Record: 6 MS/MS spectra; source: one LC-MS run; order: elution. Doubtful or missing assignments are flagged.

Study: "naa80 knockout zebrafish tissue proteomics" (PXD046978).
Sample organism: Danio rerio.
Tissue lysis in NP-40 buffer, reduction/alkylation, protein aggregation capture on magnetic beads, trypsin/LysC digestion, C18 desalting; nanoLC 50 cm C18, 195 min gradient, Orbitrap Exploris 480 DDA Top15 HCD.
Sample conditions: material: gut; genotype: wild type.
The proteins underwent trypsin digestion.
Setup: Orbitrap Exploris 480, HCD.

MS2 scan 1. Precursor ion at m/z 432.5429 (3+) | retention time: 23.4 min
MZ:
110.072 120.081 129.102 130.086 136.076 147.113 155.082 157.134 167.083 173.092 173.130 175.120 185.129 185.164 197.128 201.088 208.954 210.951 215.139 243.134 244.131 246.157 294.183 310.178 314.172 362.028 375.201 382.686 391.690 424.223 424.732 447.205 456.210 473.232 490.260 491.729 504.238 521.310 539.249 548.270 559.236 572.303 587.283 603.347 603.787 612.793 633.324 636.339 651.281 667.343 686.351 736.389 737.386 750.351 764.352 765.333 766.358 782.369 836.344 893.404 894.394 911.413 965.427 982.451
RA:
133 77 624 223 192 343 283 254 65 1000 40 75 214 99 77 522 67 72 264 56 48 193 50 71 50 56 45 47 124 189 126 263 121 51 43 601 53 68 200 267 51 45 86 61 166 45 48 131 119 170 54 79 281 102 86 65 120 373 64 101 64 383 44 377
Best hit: AELAEDKDNYK
How sure: 99%
Next best: n/a
Mods: none
Bond coverage: 10 of 10
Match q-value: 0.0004
Peak labels:
147.11  y1
310.18  y2
424.22  y3
539.25  y4
667.34  y5
782.37  y6
391.69  y6^2
911.41  y7
456.21  y7^2
982.45  y8
491.73  y8^2
548.27  y9^2
612.79  y10^2
201.09  b2
314.17  b3
129.10  y1-H2O
130.09  y1-NH3
764.35  y6-H2O
382.69  y6-H2O^2
893.40  y7-H2O
894.39  y7-NH3
447.21  y7-H2O^2
965.43  y8-NH3
603.79  y10-H2O^2
173.09  a2
157.13  int. LA-CO
185.13  int. LA
215.14  int. EL-CO
243.13  int. EL
244.13  int. DK
136.08  imm(Y)

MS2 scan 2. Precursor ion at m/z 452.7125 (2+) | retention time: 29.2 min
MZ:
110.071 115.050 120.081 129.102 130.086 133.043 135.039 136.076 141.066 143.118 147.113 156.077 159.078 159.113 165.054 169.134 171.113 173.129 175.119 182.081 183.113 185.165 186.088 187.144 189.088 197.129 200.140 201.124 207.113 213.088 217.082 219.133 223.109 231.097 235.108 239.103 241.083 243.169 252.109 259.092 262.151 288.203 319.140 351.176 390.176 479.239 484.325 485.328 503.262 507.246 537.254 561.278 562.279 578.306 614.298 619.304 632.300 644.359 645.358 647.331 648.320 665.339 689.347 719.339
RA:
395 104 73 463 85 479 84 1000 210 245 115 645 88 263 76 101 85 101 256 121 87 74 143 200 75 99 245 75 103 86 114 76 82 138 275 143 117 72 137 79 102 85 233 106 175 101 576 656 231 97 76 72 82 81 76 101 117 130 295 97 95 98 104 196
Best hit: GGASEIAYH
How sure: 99%
Next best: n/a
Mods: none
Bond coverage: 7 of 8
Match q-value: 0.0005
Peak labels:
156.08  y1
319.14  y2
390.18  y3
503.26  y4
632.30  y5
719.34  y6
115.05  b2
186.09  b3
614.30  y5-H2O
110.07  imm(H)
136.08  imm(Y)

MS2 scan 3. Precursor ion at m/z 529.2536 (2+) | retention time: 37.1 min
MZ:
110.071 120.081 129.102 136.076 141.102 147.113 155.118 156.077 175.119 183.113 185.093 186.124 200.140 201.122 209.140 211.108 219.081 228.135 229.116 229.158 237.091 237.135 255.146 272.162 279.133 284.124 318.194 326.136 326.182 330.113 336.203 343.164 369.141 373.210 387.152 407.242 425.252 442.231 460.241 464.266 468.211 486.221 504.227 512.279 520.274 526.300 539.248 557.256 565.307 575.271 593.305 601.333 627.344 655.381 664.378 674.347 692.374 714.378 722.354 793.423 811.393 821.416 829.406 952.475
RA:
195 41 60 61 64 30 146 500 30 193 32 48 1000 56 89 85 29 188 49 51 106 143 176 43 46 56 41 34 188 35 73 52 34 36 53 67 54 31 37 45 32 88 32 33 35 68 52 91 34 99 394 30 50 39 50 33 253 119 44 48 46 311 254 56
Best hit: HVVAGEVEMS
How sure: 99%
Next best: n/a
Mods: none
Bond coverage: 7 of 9
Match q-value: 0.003
Peak labels:
237.09  y2
237.14  b2
336.20  b3
407.24  b4
464.27  b5
593.31  b6
692.37  b7
821.42  b8
219.08  y2-H2O
318.19  b3-H2O
209.14  a2
565.31  a6
664.38  a7
793.42  a8
228.14  int. VAG
110.07  imm(H)

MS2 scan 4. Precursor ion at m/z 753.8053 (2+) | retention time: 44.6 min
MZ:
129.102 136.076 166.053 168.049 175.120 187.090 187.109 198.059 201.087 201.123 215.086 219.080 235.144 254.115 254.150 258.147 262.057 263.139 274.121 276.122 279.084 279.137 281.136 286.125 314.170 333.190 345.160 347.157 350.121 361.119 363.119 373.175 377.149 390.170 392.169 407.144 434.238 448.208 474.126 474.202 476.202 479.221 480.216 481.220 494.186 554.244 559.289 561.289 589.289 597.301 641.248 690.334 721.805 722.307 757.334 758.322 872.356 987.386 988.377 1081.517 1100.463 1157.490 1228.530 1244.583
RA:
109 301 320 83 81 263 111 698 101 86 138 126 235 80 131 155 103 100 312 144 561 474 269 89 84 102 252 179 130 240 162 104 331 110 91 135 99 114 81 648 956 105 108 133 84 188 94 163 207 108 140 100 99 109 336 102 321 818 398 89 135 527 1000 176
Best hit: MM(ox)AGIDDC(cam)YTSAR
How sure: 80%
Next best: M(ox)MAGIDDC(cam)YTSAR [20%]
Too few site-determining ions to place the modification firmly.
Peak labels (top candidate):
175.12  y1
333.19  y3
434.24  y4
597.30  y5
757.33  y6
872.36  y7
987.39  y8
1100.46  y9
1157.49  y10
1228.53  y11
279.08  b2
350.12  b3
407.14  b4
215.09  b2-CH4SO
286.13  b3-CH4SO
721.81  precursor-CH4SO^2
136.08  imm(Y)
722.31  precursor-CH4SO^2 iso1

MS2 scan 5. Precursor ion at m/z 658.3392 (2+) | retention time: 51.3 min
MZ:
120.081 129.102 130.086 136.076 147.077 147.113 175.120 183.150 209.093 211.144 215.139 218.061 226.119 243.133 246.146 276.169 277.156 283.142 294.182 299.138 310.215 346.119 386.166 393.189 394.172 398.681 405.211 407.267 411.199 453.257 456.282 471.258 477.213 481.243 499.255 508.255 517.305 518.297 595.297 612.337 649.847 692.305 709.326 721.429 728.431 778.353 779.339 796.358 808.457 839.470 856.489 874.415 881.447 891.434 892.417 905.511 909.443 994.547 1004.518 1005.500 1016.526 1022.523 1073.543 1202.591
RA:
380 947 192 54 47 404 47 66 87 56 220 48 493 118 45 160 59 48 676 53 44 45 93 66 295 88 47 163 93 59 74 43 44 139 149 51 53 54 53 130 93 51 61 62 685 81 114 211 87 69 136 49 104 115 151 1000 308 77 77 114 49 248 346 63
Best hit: LEGC(cam)QPILETR
How sure: 99%
Next best: n/a
Mods: carbamidomethylation on C4
Bond coverage: 9 of 10
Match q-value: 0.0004
Peak labels:
175.12  y1
276.17  y2
405.21  y3
518.30  y4
728.43  y6
856.49  y7
1016.53  y8
1073.54  y9
1202.59  y10
243.13  b2
839.47  y7-NH3
215.14  a2

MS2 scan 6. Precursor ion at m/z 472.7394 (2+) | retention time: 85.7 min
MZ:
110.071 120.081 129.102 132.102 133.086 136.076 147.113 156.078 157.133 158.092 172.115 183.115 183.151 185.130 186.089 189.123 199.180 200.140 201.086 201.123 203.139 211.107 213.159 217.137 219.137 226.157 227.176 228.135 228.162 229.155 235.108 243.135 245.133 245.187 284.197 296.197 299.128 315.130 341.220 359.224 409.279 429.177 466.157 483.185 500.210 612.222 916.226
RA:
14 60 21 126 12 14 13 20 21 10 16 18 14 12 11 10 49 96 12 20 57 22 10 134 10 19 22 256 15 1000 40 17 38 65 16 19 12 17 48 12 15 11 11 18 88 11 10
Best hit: NAENAIEAL
How sure: 90%
Next best: n/a
Mods: none
Bond coverage: 6 of 8
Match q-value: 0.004
Peak labels:
132.10  y1
203.14  y2
186.09  b2
315.13  b3
429.18  b4
500.21  b5
185.13  y2-H2O
483.19  b5-NH3
158.09  a2